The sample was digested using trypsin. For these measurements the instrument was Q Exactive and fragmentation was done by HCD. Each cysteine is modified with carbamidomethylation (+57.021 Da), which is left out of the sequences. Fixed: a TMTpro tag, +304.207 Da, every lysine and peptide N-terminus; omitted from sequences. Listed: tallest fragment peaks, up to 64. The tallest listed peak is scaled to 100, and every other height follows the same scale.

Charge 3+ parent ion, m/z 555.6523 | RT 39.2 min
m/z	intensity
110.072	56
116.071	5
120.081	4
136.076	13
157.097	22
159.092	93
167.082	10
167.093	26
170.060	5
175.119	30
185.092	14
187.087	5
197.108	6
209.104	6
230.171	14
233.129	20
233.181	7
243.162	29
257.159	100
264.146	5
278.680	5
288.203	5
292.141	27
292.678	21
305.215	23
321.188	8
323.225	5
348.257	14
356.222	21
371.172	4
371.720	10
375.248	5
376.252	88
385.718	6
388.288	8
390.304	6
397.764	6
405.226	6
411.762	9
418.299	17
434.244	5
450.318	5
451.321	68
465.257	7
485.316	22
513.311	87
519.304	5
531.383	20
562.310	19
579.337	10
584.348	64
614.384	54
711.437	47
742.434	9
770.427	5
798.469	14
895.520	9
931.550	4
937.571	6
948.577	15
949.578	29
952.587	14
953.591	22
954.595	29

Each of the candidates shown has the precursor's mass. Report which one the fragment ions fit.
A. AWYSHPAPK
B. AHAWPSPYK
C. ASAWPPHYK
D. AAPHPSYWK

Choice B (AHAWPSPYK). For the b and y ions, the match counts are 2 for A, 14 for B, 3 for C and 2 for D.

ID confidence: firm
Assignments:
| m/z | ion |
|---|---|
| 110.072 | imm(H) |
| 136.076 | imm(Y) |
| 157.097 | PS-CO internal |
| 159.092 | imm(W) |
| 167.082 | PS-H2O internal |
| 185.092 | PS internal |
| 209.104 | HA internal |
| 257.159 | b2^2 |
| 292.678 | b3^2 |
| 305.215 | cleaved tag |
| 348.257 | a1 |
| 356.222 | y3^2 |
| 371.172 | WPS internal |
| 376.252 | b1 |
| 385.718 | b4^2 |
| 434.244 | b5^2 |
| 451.321 | y1 |
| 485.316 | a2 |
| 513.311 | b2 |
| 584.348 | b3 |
| 614.384 | y2 |
| 711.437 | y3 |
| 742.434 | a4 |
| 770.427 | b4 |
| 798.469 | y4 |
| 895.520 | y5 |